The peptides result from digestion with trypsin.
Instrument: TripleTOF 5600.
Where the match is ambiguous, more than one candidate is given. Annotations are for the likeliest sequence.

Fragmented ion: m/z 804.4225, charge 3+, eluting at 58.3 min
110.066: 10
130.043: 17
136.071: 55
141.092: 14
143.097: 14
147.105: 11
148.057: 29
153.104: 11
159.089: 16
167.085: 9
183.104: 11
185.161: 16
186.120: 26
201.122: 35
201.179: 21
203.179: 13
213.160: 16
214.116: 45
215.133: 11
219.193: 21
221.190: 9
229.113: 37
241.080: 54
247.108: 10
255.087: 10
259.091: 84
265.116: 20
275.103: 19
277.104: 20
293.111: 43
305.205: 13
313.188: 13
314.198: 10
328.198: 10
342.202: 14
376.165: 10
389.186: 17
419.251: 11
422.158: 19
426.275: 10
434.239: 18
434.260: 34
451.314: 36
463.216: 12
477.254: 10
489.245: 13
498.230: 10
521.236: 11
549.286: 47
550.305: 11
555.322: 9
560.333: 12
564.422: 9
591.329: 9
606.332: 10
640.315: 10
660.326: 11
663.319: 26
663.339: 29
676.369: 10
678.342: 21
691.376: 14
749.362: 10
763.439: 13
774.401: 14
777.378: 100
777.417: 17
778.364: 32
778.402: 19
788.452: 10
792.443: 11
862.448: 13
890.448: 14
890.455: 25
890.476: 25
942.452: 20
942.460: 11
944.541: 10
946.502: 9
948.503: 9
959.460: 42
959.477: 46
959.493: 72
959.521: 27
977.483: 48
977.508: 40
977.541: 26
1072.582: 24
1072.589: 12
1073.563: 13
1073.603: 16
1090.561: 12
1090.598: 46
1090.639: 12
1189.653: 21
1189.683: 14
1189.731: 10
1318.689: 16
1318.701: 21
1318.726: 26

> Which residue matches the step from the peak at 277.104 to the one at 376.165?
Gap: 99.061 | Match: valine (V) | Residue mass: 99.068

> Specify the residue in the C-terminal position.
The residue is glutamate (E).

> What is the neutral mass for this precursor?
Subtract 1.00728 from the m/z and multiply the result by 3: 2410.246 Da.

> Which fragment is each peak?
y2-H2O: 259.091
y2: 277.104
VNV internal: 313.188
LVE internal: 342.202
y3: 376.165
EYE internal: 422.158
LVNV internal: 426.275
b1: 434.260
b2: 549.286
b3: 663.319
b4: 777.378
b5: 890.455
b6-H2O: 959.477
b6: 977.483
b7: 1090.561
b8: 1189.653
b9: 1318.689

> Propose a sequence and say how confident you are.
{"(+304.21)-EDNNLSLVEYELVNVVEE": 0.99}

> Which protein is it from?
Single-stranded DNA binding protein Ssb-like OB fold domain-containing protein (Ahy_A03g015201, A0A445DZZ3), residues 133 to 150 (shared; other genes: 6).

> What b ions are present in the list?
b1, b2, b3, b4, b5, b6, b7, b8 and b9.